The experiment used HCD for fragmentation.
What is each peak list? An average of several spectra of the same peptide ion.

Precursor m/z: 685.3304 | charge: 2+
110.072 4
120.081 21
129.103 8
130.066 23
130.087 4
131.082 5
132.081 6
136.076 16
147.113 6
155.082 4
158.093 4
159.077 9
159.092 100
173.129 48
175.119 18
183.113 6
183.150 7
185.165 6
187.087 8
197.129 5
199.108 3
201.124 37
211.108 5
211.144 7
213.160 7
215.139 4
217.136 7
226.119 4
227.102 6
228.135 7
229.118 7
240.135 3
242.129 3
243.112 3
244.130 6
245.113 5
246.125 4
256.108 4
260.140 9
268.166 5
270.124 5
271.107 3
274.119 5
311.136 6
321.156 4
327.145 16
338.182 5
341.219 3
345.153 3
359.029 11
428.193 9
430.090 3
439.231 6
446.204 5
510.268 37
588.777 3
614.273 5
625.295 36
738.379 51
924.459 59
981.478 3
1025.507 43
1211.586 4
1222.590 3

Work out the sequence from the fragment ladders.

With a charge of 2+, the precursor at m/z 685.3304 amounts to 1368.646 Da as a neutral molecule.

y ladder, starting at 19.018 for water plus a proton, read from the C-terminus:
y1 175.119: +156.101 = R
y2 338.182: +163.063 = Y
y3 439.231: +101.049 = T
y4 510.268: +71.037 = A
y5 625.295: +115.027 = D
y6 738.379: +113.084 = L/I
y7 924.459: +186.080 = W
y8 1025.507: +101.048 = T
y9 1211.586: +186.079 = W
From the final y ion to the full peptide (MH+): 158.07 = a mass that would fit A + S, or G + T

The b-ion series, read from the N-terminus, with a start of 1.007 (one proton):
b2 159.077: +158.070 = a mass that would fit A + S, or G + T
b3 345.153: +186.076 = W
b4 446.204: +101.051 = T

The steps fix <gap 158.070>WTWLDATYR, where a mass stands for residues that they leave open. Each L may be isoleucine.

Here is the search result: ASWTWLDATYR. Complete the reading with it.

158.070 = AS (calculated 158.069)
Calculated mass 1368.646 Da; observed 1368.646 Da.

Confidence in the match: 0.99
Annotation: [(159.092, "imm(W)"), (924.459, "y7"), (738.379, "y6"), (1025.507, "y8"), (201.124, "internal-LD-CO"), (510.268, "y4"), (625.295, "y5"), (175.119, "y1"), (327.145, "b3-H2O"), (136.076, "imm(Y)"), (428.193, "b4-H2O"), (159.077, "b2"), (229.118, "internal-LD"), (439.231, "y3"), (446.204, "b4"), (338.182, "y2"), (131.082, "a2"), (274.119, "internal-SW"), (614.273, "b5-H2O"), (246.125, "internal-SW-CO"), (321.156, "y2-NH3"), (158.093, "y1-NH3"), (256.108, "internal-SW-H2O"), (1211.586, "y9"), (345.153, "b3")]